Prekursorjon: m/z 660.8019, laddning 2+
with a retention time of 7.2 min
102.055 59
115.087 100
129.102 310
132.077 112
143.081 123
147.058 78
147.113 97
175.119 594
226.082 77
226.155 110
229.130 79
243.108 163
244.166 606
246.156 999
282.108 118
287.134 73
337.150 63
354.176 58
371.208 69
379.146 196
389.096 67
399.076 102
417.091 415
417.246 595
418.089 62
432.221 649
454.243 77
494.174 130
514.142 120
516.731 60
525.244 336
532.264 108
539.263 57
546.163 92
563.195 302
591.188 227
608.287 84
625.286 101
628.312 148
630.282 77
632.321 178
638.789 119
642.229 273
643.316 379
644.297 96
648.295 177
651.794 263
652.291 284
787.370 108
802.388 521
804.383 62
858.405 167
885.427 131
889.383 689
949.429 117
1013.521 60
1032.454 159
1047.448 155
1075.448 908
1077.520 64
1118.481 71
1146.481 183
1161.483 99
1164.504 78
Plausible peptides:
1) AAEC[Propionamide]ARTDGEAR, probability 0.75
Neutral mass: 1319.589 Da
Assignments: 246.156: y2, 1075.448: b10, 889.383: b8, 432.221: y4, 175.119: y1, 525.244: y9^2, 652.291: p-NH3^2, 651.794: p-H2O^2, 1146.481: b11, 648.295: y6, 858.405: y8-NH3, 1032.454: y9-NH3, 1047.448: a10, 143.081: b2, 787.370: y7-NH3, 625.286: y11^2, 115.087: a2, 229.130: y2-NH3, 630.282: y6-H2O, 516.731: y9-NH3^2, 102.055: immonium E

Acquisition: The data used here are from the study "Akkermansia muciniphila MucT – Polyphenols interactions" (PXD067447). Organism(s): Akkermansia muciniphila ATCC BAA-835. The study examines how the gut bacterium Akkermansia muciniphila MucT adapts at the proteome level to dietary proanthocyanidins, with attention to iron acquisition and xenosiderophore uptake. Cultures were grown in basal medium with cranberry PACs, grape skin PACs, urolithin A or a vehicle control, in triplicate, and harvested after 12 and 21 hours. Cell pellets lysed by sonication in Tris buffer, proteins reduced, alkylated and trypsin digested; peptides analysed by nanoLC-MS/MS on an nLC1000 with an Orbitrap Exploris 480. The sample: strain: MucT (ATCC BAA-835); material: cells; medium: basal medium; treatment: vehicle control; time: 21 h. Protease for the digest: trypsin. Which instrument and fragmentation? Orbitrap Exploris 480 and HCD.